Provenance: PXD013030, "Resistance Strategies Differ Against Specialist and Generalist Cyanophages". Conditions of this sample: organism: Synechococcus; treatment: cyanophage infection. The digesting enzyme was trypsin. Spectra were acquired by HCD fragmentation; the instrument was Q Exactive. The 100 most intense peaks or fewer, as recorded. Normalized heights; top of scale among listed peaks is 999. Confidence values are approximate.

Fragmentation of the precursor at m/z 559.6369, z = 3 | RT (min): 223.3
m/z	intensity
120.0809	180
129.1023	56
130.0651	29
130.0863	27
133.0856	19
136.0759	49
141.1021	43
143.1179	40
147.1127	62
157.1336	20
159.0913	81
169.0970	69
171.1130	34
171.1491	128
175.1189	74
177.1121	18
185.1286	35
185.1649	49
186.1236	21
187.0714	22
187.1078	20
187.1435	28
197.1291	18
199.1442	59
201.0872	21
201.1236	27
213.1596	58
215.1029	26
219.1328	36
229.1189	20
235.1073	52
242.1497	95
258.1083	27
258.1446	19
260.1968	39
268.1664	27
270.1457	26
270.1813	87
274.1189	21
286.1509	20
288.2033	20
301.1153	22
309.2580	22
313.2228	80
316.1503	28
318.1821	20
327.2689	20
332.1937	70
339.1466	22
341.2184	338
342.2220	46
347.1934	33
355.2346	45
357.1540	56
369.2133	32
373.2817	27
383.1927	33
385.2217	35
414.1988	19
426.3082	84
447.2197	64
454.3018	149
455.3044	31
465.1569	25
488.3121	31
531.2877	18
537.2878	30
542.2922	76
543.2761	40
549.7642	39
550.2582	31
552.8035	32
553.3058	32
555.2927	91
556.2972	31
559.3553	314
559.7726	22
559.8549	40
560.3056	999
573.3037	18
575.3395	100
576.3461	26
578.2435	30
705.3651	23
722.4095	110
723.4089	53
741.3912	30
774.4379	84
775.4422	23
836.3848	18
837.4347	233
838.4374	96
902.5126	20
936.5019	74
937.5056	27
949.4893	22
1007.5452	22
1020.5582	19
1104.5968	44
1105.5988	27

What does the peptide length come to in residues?
15 residues.

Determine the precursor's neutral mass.
Using (m/z − 1.00728) × 3, the mass is 1675.889 Da.

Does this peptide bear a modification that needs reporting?
The answer is no.

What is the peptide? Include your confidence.
VVWSTPAVDFSDLLK [confident, 99%]

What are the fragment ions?
  837.4347 y7
  120.0809 imm(F)
  171.1491 a2
  722.4095 y6
  575.3395 y5
  838.4374 y7 13C
  555.2927 b5-H2O
  159.0913 imm(W)
  936.5019 y8
  147.1127 y1
  199.1442 b2
  129.1023 y1-H2O
  723.4089 y6 13C
  1104.5968 y10
  260.1968 y2
  385.2217 b3
  383.1927 int. PAVD
  553.3058 y10^2 13C
  369.2133 int. TPAV
  552.8035 y10^2
  556.2972 b5-H2O 13C
  488.3121 y4
  741.3912 b7
  316.1503 int. SDL
  187.1435 y3^2
  130.0863 y1-NH3
  268.1664 int. PAV
  373.2817 y3
  937.5056 y8 13C
  1105.5988 y10 13C
  576.3461 y5 13C
  270.1457 int. TPA
  1007.5452 y9
  573.3037 b5